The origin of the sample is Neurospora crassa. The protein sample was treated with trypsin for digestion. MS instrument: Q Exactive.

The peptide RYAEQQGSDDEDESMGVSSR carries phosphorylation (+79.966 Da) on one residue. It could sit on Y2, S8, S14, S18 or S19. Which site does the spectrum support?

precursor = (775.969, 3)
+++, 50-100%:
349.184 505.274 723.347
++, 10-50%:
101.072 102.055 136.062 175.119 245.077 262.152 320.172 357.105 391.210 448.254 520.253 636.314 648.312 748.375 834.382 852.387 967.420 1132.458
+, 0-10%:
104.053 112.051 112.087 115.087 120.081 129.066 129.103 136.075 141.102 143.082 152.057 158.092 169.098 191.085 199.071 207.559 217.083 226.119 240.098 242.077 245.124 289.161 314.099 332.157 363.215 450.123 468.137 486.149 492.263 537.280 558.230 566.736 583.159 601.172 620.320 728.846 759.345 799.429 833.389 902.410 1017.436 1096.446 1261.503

On the basis of b3+ at 391.210, b4+ at 520.253 and b5+ at 648.312, the site that fits is S8, not Y2. Take y7+ at 723.347, y8+ at 852.387 and y9+ at 967.420: this evidence fits S8 and not S14. The evidence from y3+ at 349.184, y5+ at 505.274 and y7+ at 723.347 fits S8 and not S18. The peptide is RYAEQQGS(ph)DDEDESMGVSSR, with the modification on S8.

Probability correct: 99%
Peaks accounted for: 101.07 = imm. Q, 102.06 = imm. E, 104.05 = imm. M, 112.09 = imm. R-NH3, 136.08 = imm. Y, 158.09 = y1-NH3+, 175.12 = y1+, 199.07 = internal-ES-H2O, 217.08 = internal-ES, 245.08 = internal-DE, 245.12 = y2-NH3+, 262.15 = y2+, 320.17 = b2+, 332.16 = y3-NH3+, 349.18 = y3+, 363.22 = a3+, 391.21 = b3+, 448.25 = y4+, 505.27 = y5+, 520.25 = b4+, 566.74 = b10-H3PO4++, 620.32 = a5+, 636.31 = y6+, 648.31 = b5+, 723.35 = y7+, 759.35 = b6-NH3+, 833.39 = b7+, 834.38 = y8-H2O+, 852.39 = y8+, 902.41 = b8-H3PO4+, 967.42 = y9+, 1017.44 = b9-H3PO4+, 1132.46 = b10-H3PO4+, 1261.50 = b11-H3PO4+